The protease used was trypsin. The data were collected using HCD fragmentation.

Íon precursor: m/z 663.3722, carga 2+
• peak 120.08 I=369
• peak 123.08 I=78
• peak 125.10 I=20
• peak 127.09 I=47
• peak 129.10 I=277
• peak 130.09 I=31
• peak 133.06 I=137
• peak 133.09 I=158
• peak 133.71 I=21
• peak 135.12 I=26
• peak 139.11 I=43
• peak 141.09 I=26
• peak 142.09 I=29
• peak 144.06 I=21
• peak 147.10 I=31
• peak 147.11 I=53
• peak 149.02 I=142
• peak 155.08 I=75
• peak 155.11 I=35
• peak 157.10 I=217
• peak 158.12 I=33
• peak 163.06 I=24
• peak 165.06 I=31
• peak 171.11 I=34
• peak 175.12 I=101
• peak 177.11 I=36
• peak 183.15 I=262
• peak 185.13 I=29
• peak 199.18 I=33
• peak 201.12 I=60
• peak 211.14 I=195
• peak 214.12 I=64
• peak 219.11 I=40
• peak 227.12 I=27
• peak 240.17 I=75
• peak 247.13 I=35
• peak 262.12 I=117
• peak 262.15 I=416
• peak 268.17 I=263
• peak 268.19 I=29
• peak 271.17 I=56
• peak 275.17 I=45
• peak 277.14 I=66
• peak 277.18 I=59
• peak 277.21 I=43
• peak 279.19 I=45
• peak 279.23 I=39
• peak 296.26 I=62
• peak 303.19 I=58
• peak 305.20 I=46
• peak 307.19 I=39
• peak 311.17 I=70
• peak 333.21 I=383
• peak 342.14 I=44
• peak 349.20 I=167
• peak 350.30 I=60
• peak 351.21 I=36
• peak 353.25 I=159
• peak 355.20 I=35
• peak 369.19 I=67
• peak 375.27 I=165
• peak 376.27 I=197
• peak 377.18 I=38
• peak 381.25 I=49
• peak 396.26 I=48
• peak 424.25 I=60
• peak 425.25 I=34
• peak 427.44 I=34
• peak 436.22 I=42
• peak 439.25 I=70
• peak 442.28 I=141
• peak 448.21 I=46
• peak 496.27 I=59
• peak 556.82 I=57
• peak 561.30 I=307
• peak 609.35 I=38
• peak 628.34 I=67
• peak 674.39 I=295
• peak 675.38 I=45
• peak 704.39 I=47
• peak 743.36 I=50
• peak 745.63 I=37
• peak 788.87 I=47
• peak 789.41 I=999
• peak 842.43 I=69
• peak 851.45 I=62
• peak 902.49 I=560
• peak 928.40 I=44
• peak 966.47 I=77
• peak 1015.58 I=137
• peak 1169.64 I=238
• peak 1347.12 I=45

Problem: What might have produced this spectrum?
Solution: (+43.01)-LGPLLDILADSR, 99%

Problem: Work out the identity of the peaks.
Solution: 127.09 int(GP-CO), 129.10 a1, 155.08 int(GP), 157.10 b1, 175.12 y1, 183.15 int(PL-CO), 211.14 int(PL), 214.12 b2, 262.15 y2, 268.17 int(GPL), 311.17 b3, 377.18 y3, 381.25 int(GPLL), 396.26 a4, 424.25 b4, 439.25 int(PLLD), 448.21 y4, 556.82 y10^2, 561.30 y5, 674.39 y6, 789.41 y7, 902.49 y8, 1015.58 y9, 1169.64 y11

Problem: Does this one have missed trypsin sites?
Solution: Count: 0.

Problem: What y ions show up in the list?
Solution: y1, y2, y3, y4, y5, y6, y7, y8, y9, y10 and y11.